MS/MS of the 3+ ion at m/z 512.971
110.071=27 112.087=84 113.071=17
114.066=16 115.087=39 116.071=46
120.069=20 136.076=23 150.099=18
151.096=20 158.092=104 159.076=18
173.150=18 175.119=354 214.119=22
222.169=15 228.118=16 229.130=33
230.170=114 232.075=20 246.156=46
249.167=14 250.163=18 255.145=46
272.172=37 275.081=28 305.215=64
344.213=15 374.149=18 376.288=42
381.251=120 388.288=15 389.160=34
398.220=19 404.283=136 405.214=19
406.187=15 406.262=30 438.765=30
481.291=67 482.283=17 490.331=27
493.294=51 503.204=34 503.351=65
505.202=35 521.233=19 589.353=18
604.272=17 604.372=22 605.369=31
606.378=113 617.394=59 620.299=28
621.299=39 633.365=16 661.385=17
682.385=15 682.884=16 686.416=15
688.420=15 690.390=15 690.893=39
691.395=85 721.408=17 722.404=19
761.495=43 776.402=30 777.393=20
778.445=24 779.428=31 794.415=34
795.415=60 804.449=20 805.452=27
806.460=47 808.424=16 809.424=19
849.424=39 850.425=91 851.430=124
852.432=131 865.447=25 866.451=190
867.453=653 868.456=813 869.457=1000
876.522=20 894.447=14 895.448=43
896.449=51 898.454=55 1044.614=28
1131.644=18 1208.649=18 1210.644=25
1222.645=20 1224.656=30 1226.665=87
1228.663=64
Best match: [TMTpro]-TSPADGK[TMTpro]PR
Match confidence: 0.90
Backbone bonds with an ion: 6 of 8; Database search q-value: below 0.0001; Protein match: Ankyrin-3 (ANK3, Q12955); Protein positions: 4332-4340; Observed mass: 1535.891 Da; Order not fixed by the main ion series: P3-A4, G6-K7
Identified fragments: 175.119 = y1, 272.172 = y2, 761.495 = y4, 381.251 = y4++, 876.522 = y5, 438.765 = y5++, 1044.614 = y7, 1131.644 = y8, 406.262 = b1, 493.294 = b2, 661.385 = b4, 633.365 = b7++, 158.092 = y1-NH3, 255.145 = y2-NH3, 112.087 = Imm-R-NH3, 305.215 = cleaved tag

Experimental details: Taxonomy: Homo sapiens. Proteolysis: trypsin. Fragmentation by HCD; spectra measured on Orbitrap Exploris 480.